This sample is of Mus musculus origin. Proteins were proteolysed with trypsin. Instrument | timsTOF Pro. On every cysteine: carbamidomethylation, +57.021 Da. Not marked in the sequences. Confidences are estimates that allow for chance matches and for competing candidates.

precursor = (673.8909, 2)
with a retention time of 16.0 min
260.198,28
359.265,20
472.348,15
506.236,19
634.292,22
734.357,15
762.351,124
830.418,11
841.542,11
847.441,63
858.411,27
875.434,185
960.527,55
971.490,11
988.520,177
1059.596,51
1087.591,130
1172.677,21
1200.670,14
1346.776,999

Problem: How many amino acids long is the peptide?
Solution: Peptide length = 11 residues.

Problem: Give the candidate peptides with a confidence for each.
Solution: AYRDQQLLVLK (confidence 0.99)

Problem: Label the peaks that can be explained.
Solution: 1346.776 (p) | 875.434 (b7) | 988.520 (b8) | 1087.591 (b9) | 762.351 (b6) | 847.441 (a7) | 960.527 (a8) | 1059.596 (a9) | 260.198 (y2) | 858.411 (b7-NH3) | 634.292 (b5) | 1172.677 (a10) | 359.265 (y3) | 506.236 (b4) | 472.348 (y4) | 734.357 (a6) | 1200.670 (b10) | 841.542 (y7) | 971.490 (b8-NH3)

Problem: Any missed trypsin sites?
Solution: The missed-cleavage count is 1, with no cut after R3.

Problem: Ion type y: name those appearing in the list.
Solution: y2, y3, y4 and y7.